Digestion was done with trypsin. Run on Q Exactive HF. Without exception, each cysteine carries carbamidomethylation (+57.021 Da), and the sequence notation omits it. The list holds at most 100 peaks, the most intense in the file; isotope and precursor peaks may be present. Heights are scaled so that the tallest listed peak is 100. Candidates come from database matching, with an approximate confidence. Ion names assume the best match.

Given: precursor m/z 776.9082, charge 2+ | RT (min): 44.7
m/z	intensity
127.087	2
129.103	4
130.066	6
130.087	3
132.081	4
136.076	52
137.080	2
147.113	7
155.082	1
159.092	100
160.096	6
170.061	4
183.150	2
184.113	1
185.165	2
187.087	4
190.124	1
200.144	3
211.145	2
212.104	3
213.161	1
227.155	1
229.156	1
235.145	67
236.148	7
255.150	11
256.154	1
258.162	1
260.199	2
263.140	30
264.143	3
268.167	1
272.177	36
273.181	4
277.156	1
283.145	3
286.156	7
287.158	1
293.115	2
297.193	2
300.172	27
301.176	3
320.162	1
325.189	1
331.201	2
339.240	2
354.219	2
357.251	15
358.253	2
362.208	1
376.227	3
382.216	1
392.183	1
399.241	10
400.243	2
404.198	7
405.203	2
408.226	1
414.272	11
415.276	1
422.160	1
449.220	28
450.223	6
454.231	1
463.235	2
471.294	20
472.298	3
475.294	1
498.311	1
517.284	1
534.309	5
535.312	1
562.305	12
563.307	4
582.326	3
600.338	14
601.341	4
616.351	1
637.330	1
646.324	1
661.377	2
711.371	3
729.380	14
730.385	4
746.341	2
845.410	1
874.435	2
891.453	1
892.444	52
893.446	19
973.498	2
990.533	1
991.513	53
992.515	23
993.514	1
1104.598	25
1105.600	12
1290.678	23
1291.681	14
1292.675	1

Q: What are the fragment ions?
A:
- 127.087: internal GP-CO
- 129.103: y1-H2O
- 130.087: y1-NH3
- 136.076: imm. Y
- 137.080: imm. Y isotope
- 147.113: y1
- 155.082: internal GP
- 159.092: imm. W
- 160.096: imm. W isotope
- 183.150: internal PL-CO
- 185.165: internal LV-CO
- 211.145: internal PL
- 212.104: internal GGP
- 213.161: internal LV
- 235.145: a2
- 236.148: a2 isotope
- 258.162: internal VW-CO
- 260.199: y2
- 263.140: b2
- 264.143: b2 isotope
- 268.167: internal GPL
- 272.177: internal WL-CO
- 273.181: internal WL-CO isotope
- 286.156: internal VW
- 287.158: internal VW isotope
- 293.115: internal YE
- 300.172: internal WL
- 301.176: internal WL isotope
- 325.189: internal GGPL
- 339.240: y3-H2O
- 357.251: y3
- 358.253: y3 isotope
- 376.227: internal LVY
- 392.183: internal VYE
- 399.241: internal VWL
- 400.243: internal VWL isotope
- 414.272: y4
- 415.276: y4 isotope
- 422.160: internal YEQ(deam)
- 449.220: b3
- 450.223: b3 isotope
- 471.294: y5
- 472.298: y5 isotope
- 498.311: internal VWLV
- 534.309: a4
- 535.312: a4 isotope
- 562.305: b4
- 563.307: b4 isotope
- 600.338: y6
- 601.341: y6 isotope
- 637.330: y11-NH3++
- 661.377: b5
- 711.371: y7-H2O
- 729.380: y7
- 730.385: y7 isotope
- 874.435: y8-H2O
- 892.444: y8
- 893.446: y8 isotope
- 973.498: y9-H2O
- 991.513: y9
- 992.515: y9 isotope
- 993.514: y9 2nd isotope
- 1104.598: y10
- 1105.600: y10 isotope
- 1290.678: y11
- 1291.681: y11 isotope
- 1292.675: y11 2nd isotope

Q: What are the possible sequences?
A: {"YVWLVYEQ(deam)GGPLK": "very high"}

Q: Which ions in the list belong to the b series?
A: b2, b3, b4 and b5.